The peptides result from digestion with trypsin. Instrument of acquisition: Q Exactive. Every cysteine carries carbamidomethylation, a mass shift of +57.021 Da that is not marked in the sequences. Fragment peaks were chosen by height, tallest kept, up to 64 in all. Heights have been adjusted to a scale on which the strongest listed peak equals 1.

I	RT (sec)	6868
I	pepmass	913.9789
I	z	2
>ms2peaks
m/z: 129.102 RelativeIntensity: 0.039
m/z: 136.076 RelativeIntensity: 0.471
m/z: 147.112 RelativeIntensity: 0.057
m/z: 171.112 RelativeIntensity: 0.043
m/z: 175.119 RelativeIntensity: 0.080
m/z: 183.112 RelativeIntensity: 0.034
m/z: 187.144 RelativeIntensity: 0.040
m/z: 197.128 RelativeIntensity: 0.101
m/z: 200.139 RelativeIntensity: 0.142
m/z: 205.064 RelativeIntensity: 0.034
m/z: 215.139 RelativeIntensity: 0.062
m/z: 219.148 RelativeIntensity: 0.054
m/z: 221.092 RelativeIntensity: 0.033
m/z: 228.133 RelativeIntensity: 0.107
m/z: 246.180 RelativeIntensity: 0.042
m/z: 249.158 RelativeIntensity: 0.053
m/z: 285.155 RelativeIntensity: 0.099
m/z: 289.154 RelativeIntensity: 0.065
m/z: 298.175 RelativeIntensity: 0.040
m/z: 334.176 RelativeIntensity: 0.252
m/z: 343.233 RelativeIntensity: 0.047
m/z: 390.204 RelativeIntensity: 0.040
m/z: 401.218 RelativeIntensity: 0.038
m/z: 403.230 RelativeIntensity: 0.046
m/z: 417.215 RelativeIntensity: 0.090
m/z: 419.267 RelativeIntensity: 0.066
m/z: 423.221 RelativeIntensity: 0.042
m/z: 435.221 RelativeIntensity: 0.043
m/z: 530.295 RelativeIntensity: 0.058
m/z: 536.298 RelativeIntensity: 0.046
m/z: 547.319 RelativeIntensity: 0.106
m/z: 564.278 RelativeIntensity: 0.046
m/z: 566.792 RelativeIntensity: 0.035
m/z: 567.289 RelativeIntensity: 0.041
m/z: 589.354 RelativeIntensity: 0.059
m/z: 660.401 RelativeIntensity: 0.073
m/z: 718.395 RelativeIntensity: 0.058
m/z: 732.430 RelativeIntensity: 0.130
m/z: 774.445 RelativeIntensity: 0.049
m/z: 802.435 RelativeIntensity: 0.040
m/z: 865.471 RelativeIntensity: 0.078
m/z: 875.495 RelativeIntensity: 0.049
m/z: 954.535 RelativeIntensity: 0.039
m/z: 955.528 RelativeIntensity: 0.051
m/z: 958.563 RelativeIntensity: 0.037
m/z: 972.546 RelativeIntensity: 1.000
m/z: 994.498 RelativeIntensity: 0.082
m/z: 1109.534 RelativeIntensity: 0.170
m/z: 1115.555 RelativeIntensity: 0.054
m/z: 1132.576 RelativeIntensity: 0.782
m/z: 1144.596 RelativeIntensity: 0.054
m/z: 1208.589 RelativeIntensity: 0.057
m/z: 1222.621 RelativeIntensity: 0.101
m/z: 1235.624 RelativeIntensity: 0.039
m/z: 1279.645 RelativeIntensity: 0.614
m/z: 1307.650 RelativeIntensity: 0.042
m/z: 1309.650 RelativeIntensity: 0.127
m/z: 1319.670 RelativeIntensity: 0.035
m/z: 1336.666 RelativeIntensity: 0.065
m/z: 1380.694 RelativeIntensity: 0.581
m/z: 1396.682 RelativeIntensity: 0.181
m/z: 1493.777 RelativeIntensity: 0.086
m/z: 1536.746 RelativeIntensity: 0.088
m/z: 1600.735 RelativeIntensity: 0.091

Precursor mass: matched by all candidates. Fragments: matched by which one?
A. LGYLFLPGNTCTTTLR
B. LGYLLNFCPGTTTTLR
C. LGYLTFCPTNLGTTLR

(C)

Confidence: very strong, 99%
Ions assigned: imm(Y) at 136.076, b2 at 171.112, y1 at 175.119, int(LT-CO) at 187.144, int(LT-H2O) at 197.128, int(NL-CO) at 200.139, int(LT) at 215.139, int(GY) at 221.092, int(NL) at 228.133, int(NLG) at 285.155, b3 at 334.176, int(GYLT) at 435.221, b5-H2O at 530.295, y5 at 547.319, y10 2+ at 566.792, y10 2+ M+1 at 567.289, y6 at 660.401, y7 at 774.445, y8 at 875.495, y9-H2O at 954.535, y9-NH3 at 955.528, y9 at 972.546, y10-NH3 at 1115.555, y10 at 1132.576, y11 at 1279.645, y12 at 1380.694, y13 at 1493.777